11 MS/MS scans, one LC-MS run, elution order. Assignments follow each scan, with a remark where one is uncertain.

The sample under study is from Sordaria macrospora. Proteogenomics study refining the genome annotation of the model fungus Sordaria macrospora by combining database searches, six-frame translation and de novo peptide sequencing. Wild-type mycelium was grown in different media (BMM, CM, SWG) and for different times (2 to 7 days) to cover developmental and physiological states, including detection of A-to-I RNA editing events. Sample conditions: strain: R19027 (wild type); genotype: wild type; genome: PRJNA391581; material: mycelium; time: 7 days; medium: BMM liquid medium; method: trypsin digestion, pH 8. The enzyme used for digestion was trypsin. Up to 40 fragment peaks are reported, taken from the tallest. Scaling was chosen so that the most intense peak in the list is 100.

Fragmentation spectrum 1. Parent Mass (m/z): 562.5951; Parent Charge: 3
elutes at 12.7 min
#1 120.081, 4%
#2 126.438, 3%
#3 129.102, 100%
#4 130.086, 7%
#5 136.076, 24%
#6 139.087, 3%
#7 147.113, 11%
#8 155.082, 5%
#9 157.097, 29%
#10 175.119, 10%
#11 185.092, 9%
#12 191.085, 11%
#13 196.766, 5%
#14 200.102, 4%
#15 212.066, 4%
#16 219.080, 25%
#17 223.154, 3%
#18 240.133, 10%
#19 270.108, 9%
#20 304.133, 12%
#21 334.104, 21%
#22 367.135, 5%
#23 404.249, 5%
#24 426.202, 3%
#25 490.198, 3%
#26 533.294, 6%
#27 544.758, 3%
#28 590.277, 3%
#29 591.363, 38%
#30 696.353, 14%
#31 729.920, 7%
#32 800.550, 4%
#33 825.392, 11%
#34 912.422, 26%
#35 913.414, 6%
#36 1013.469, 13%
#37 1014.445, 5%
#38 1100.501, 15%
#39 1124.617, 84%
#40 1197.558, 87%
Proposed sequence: not identified
Some peaks fit a peptide that may have been co-isolated: GVM(ox)ADPSTSEYEKEK (3+, m/z 562.92): 147.113 -> y1; 157.097 -> b2; 304.133 -> b3; 404.249 -> y3; 490.198 -> b5; 533.294 -> y4; 696.353 -> y5; 1197.558 -> y10

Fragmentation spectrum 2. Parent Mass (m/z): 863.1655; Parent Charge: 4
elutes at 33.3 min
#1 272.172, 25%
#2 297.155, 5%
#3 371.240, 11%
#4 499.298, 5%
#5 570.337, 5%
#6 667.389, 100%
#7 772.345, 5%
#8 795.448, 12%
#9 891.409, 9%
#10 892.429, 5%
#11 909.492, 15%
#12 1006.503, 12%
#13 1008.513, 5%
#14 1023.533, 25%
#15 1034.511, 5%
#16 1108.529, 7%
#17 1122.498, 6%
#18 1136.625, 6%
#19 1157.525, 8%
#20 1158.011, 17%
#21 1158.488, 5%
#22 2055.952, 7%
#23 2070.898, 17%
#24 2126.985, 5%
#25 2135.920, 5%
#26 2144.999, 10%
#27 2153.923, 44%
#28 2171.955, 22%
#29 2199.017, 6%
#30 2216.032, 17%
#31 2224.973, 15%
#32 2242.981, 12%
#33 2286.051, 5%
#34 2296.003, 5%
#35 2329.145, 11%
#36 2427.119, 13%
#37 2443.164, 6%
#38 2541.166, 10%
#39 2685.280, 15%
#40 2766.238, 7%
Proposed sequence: not identified

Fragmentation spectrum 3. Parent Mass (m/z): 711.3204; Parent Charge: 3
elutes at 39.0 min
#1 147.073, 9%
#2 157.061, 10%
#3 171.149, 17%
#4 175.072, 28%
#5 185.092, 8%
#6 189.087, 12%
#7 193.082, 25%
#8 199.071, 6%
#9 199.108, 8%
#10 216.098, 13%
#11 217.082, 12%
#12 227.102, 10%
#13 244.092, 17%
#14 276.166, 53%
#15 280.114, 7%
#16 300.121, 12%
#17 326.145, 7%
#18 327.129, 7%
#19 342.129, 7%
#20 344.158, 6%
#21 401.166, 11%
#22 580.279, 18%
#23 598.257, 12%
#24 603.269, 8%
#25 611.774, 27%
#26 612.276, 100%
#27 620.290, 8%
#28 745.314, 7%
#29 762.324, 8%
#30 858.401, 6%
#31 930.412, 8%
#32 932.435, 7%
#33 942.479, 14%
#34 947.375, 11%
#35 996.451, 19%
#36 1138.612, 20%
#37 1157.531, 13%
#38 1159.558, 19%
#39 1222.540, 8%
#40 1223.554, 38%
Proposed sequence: none found

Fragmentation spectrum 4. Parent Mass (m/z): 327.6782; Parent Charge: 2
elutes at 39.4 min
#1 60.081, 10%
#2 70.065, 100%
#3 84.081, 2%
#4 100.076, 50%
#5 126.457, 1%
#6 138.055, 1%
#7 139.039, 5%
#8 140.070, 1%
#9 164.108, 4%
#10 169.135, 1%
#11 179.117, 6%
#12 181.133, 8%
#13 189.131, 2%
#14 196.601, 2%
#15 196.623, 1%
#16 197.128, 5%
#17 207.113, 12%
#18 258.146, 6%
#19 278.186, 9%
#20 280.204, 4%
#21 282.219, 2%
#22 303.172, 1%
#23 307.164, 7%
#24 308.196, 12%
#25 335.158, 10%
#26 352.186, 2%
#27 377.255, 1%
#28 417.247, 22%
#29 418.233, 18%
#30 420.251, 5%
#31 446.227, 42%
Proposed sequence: unknown

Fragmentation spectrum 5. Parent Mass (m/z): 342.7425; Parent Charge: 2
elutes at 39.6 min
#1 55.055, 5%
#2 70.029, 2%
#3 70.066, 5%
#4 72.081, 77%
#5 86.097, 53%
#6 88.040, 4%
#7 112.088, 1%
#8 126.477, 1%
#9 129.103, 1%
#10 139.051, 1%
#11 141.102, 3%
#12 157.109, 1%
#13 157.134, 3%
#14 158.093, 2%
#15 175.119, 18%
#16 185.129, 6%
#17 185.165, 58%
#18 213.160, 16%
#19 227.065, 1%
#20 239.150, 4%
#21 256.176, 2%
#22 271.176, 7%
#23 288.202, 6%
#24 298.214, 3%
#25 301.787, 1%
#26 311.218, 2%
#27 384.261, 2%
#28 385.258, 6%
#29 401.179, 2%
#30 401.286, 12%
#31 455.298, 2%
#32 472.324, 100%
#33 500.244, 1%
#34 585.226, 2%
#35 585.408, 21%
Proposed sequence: none found

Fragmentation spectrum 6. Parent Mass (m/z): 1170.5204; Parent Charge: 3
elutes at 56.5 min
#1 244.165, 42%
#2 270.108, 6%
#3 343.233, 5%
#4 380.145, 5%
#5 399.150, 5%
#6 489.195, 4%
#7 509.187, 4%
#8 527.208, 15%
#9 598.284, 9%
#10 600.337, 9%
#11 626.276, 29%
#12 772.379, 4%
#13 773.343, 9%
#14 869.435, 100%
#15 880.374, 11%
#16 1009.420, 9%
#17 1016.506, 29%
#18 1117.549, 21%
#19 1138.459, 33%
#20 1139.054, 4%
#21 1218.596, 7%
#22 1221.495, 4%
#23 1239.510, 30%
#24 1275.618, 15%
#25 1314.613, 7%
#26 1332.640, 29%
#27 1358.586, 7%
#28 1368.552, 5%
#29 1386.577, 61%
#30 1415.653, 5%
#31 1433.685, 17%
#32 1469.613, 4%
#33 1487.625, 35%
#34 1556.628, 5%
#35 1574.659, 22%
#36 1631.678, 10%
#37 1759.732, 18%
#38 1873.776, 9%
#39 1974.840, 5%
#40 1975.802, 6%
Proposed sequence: no peptide assigned

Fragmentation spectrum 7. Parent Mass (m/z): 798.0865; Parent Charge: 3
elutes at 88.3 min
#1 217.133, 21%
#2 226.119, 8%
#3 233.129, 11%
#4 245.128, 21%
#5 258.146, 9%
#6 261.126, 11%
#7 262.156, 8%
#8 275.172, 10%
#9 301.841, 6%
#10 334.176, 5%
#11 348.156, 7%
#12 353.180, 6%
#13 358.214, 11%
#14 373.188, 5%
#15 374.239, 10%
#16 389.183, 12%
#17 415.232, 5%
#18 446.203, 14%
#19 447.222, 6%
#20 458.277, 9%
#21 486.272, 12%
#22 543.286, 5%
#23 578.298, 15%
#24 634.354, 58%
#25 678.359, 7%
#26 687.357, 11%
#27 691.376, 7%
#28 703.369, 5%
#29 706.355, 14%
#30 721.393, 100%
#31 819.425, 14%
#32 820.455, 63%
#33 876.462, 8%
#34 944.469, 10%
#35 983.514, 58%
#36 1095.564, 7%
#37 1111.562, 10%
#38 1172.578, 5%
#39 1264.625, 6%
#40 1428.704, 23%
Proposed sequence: unassigned

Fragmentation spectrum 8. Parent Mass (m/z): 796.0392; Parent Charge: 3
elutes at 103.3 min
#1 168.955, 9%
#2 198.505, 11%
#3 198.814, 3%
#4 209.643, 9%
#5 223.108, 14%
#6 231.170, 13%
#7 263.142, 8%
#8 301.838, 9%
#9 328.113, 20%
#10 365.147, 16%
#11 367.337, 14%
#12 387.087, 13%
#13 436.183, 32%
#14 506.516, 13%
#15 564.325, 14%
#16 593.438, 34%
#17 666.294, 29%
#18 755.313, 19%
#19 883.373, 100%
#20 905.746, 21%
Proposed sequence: not identified

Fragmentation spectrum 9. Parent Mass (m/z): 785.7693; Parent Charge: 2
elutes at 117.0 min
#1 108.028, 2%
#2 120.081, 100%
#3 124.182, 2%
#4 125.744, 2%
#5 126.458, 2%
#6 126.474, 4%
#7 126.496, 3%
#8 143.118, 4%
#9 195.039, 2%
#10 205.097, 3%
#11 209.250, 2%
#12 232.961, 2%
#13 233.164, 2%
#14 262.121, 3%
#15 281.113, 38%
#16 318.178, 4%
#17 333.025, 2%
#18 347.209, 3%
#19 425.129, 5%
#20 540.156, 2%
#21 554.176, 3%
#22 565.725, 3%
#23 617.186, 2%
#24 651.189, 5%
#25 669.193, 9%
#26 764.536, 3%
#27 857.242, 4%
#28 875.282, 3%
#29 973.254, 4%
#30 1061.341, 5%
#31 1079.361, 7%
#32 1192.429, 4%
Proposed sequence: unknown

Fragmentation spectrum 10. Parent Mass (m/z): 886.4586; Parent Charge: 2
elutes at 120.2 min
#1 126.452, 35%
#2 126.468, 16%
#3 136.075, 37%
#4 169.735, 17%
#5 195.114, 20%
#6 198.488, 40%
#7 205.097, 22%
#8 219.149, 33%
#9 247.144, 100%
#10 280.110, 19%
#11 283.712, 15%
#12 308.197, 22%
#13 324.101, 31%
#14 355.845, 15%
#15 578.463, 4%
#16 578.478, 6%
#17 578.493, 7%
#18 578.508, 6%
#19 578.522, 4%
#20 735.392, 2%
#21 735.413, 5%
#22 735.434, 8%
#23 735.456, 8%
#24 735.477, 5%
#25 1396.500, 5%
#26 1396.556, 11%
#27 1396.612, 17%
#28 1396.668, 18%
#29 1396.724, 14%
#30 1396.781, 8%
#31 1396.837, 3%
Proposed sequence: no peptide assigned

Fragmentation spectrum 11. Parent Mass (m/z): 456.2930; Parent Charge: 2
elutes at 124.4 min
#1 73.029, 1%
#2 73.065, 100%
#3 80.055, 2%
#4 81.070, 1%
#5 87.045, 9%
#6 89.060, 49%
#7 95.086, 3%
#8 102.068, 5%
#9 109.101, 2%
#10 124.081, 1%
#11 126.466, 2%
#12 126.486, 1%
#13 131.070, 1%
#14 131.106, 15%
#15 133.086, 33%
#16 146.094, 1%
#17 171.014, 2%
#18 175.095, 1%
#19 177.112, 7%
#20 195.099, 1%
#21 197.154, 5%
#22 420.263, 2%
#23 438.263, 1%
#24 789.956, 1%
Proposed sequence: not identified